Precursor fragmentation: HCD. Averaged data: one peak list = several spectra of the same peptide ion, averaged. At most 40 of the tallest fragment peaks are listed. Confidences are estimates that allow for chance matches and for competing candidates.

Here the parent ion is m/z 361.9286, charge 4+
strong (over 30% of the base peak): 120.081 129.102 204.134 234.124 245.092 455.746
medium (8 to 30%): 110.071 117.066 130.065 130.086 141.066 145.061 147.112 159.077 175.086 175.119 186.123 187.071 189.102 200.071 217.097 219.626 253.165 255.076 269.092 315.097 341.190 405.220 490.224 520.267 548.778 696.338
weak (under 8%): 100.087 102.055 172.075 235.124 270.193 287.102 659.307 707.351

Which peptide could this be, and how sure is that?
  NFSGETTRNPHGK | very high

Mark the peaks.
102.055 -> immonium E, 110.071 -> immonium H, 117.066 -> internal-SG-CO, 120.081 -> immonium F, 129.102 -> y1-H2O, 130.086 -> y1-NH3, 145.061 -> internal-SG, 147.112 -> y1, 159.077 -> internal-GE-CO, 186.123 -> y2-H2O, 187.071 -> internal-GE, 204.134 -> y2, 219.626 -> y4²⁺, 234.124 -> a2, 235.124 -> a2 13C, 245.092 -> b2-NH3, 341.190 -> y3, 405.220 -> y7²⁺, 455.746 -> y8²⁺, 520.267 -> y9²⁺, 548.778 -> y10²⁺

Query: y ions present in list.
y1, y2, y3, y4, y7, y8, y9 and y10.